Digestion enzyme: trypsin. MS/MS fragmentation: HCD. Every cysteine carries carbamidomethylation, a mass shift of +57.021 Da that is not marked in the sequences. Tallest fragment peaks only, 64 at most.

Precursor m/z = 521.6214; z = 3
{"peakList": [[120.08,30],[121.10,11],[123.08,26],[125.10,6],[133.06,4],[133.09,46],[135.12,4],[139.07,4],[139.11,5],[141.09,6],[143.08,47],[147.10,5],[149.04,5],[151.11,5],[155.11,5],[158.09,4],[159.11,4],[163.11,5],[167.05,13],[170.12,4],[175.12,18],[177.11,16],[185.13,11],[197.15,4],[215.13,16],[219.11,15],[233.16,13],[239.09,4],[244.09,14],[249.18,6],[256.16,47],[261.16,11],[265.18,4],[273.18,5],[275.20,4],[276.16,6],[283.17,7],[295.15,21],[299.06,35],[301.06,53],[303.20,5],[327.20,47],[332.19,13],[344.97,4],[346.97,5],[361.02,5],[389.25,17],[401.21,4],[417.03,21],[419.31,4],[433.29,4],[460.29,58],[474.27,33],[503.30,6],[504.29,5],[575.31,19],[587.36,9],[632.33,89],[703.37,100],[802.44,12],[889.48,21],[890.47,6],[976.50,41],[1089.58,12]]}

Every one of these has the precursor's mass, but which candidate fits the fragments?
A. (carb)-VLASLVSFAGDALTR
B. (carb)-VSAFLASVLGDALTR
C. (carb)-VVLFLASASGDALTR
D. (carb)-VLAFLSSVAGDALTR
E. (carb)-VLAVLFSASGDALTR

D, i.e. (carb)-VLAFLSSVAGDALTR. Count of matched b and y ions: 10 for A, 7 for B, 7 for C, 14 for D and 9 for E.

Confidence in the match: very strong
Explained peaks:
- immonium F, 120.08
- b1, 143.08
- y1-17, 158.09
- y1, 175.12
- int(LA), 185.13
- int(AF), 219.11
- int(FL-28), 233.16
- int(AGD), 244.09
- b2, 256.16
- int(FL), 261.16
- y2, 276.16
- b3, 327.20
- int(LAF), 332.19
- y3, 389.25
- y4, 460.29
- b4, 474.27
- y5, 575.31
- y6, 632.33
- y7, 703.37
- y8, 802.44
- y10, 976.50
- y11, 1089.58